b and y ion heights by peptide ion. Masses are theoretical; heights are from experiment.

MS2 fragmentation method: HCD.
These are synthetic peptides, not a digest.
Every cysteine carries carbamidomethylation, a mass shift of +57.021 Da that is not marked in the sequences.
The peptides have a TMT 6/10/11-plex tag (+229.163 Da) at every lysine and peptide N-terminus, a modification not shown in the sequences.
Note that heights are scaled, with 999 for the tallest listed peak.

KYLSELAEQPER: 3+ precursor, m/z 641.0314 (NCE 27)
175.119 549 y1
294.218 110 b1++
375.749 280 b2++
401.214 190 y3
432.291 629 b3++
475.807 250 b4++
529.273 509 y4
540.329 669 b5++
596.871 679 b6++
632.389 589 b7++
658.315 190 y5
696.911 999 b8++
729.353 280 y6
760.940 759 b9++
842.437 220 y7
873.988 300 b11++
971.479 90 y8
1058.511 270 y9
1171.595 60 y10

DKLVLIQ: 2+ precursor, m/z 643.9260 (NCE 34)
147.076 170 y1
260.160 80 y2
345.197 60 b1
457.807 629 b4++
514.349 999 b5++
570.891 450 b6++
702.455 10 b2
815.539 30 b3
914.608 50 b4
942.655 10 y6
1027.692 50 b5
1140.776 20 b6

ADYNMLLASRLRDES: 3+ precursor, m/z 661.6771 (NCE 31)
106.050 32 y1
301.207 97 b1
416.234 580 b2
431.723 32 y7++
506.221 64 y4
523.783 64 y9++
579.298 161 b3
580.325 97 y10++
619.305 258 y5
682.863 161 b10++
693.341 999 b4
739.405 64 b11++
784.398 548 y13++
824.381 741 b5
841.912 97 y14++
862.438 64 y7
937.465 290 b6

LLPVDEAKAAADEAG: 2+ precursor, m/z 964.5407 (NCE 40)
343.254 999 b1
456.338 330 b2
553.391 10 b3
652.460 10 b4
662.916 30 b8++
698.434 20 b9++
733.953 10 b10++
767.486 60 b5
826.985 20 b12++
896.529 20 b6
961.515 20 y8
967.566 10 b7
1032.552 10 y9
1161.595 20 y10
1472.743 10 y13

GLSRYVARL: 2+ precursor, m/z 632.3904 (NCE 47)
132.102 95 y1
287.192 928 b1
288.203 238 y2
322.208 642 b4++
359.240 166 y3
400.276 999 b2
403.740 166 b5++
432.756 71 y7++
453.274 119 b6++
458.309 166 y4
487.308 595 b3
488.793 262 b7++
566.843 309 b8++
621.372 285 y5
643.409 166 b4
806.472 71 b5
905.541 119 b6

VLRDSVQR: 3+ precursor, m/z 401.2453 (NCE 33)
175.119 999 y1
245.143 30 y4++
299.716 270 b3++
303.178 380 y2
329.239 460 b1
357.229 480 b4++
400.745 500 b5++
402.246 340 y3
437.249 140 y7++
442.323 270 b2
450.279 430 b6++
489.278 549 y4
514.309 679 b7++
604.305 360 y5
873.490 50 y7
899.551 40 b6

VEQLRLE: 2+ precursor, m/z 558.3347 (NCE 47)
148.060 150 y1
261.145 180 y2
329.239 549 b1
417.246 130 y3
428.266 160 b5++
458.281 999 b2
530.330 110 y4
586.340 969 b3
658.388 250 y5
699.424 290 b4
787.431 130 y6

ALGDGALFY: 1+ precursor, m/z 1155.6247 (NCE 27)
301.207 120 b1
414.291 230 b2
471.313 80 b3
586.340 859 b4
643.361 120 b5
714.398 629 b6
742.341 10 y7
827.482 999 b7
855.425 60 y8
974.551 849 b8

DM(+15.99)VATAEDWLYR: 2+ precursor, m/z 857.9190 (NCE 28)
175.119 260 y1
338.182 60 y2
345.197 280 b1
451.266 40 y3
492.233 80 b2
591.301 70 b3
637.346 999 y4
662.338 60 b4
752.373 140 y5
763.386 50 b5
834.423 50 b6
881.415 30 y6
952.452 90 y7
963.465 70 b7
1053.500 70 y8
1078.492 350 b8
1124.537 110 y9
1223.605 40 y10
1264.572 30 b9
1370.641 20 y11
1377.656 40 b10

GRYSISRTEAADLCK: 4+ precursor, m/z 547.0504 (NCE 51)
222.150 270 b2++
268.657 40 y2++
287.192 130 b1
303.682 40 b3++
347.198 90 b4++
350.540 50 b7+++
376.276 999 y1
384.223 30 b8+++
403.740 40 b5++
427.237 120 b9+++
443.293 60 b2
447.256 100 b6++
450.916 30 b10+++
474.595 30 b11+++
498.271 20 y11+++
512.937 250 b12+++
525.306 40 b7++
536.306 769 y2
575.830 30 b8++
606.356 20 b3
640.351 90 b9++
646.845 20 y9++
649.390 180 y3
675.870 60 b10++
693.388 20 b4
711.389 80 b11++
746.903 30 y11++
764.417 50 y4
768.902 200 b12++
835.455 20 y5
893.504 40 b6
906.492 20 y6

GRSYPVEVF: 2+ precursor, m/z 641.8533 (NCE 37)
166.086 150 y1
265.155 70 y2
347.198 70 b4++
395.724 180 b5++
443.293 30 b2
445.258 190 b6++
509.780 999 b7++
530.325 20 b3
559.314 120 b8++
590.318 20 y5
693.388 60 b4
790.441 30 b5
889.509 80 b6
1018.552 260 b7
1117.620 10 b8

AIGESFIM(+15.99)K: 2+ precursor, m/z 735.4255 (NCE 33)
301.207 999 b1
376.276 460 y1
414.291 679 b2
471.313 190 b3
523.311 160 y2
600.355 519 b4
636.395 90 y3
687.387 350 b5
783.464 70 y4
834.456 450 b6
870.496 170 y5
947.540 470 b7
999.538 50 y6
1056.560 230 y7
1094.575 80 b8
1169.644 150 y8

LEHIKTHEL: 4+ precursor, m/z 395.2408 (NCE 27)
132.102 330 y1
261.145 40 y2
305.182 579 b3++
343.254 240 b1
360.571 260 b5+++
361.724 110 b4++
369.556 160 y7+++
394.253 330 b6+++
398.203 60 y3
428.758 579 y5++
439.940 889 b7+++
472.297 999 b2
482.954 999 b8+++
485.300 649 y6++
499.251 70 y4
540.352 500 b5++
553.830 140 y7++
590.876 539 b6++
609.356 500 b3
618.351 20 y8++
659.406 20 b7++
722.440 20 b4
856.509 10 y5